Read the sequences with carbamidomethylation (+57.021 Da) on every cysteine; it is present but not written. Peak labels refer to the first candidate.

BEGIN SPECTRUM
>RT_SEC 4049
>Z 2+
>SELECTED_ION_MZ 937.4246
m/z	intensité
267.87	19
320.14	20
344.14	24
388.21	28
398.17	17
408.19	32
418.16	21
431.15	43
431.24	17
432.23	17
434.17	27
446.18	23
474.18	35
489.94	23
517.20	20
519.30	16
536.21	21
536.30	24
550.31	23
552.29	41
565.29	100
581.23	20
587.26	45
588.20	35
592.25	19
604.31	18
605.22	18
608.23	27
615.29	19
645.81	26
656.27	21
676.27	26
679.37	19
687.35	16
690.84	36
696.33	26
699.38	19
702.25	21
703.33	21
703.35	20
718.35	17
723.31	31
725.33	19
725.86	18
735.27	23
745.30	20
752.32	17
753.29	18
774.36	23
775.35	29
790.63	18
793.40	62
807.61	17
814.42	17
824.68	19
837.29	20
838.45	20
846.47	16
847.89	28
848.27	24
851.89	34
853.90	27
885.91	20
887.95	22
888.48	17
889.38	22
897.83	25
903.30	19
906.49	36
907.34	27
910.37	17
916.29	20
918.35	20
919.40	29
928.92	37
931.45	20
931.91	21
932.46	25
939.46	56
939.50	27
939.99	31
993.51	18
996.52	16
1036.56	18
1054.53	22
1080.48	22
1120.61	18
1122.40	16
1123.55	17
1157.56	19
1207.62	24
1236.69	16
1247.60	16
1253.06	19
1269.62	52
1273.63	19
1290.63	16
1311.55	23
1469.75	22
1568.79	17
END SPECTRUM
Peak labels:
y5	565.29
y7	793.40
y8	906.49
y9	993.51
y11	1269.62
y15^2	851.89
b4	434.17
b6	605.22
y8-H2O	888.48
b6-NH3	588.20
b7-NH3	735.27
parent-NH3^2	928.92
Leading candidate: GNFDGNFESLDLAEFAK
Confidence: fairly high
Formula: C84H120N20O29
Mass error: -9.8 ppm
Explained intensity: 19%
Bond coverage: 7 of 16
Peptide ends: one end was not made by the enzyme
Order taken from the database: G1-N2, F3-D4, G5-N6, F7-E8, D11-L12, A13-K17

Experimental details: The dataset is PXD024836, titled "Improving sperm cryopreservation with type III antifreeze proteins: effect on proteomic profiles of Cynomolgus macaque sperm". Experimental condition: organism: Macaca fascicularis; material: sperm. Digest: trypsin. Analysis was carried out on timsTOF Pro.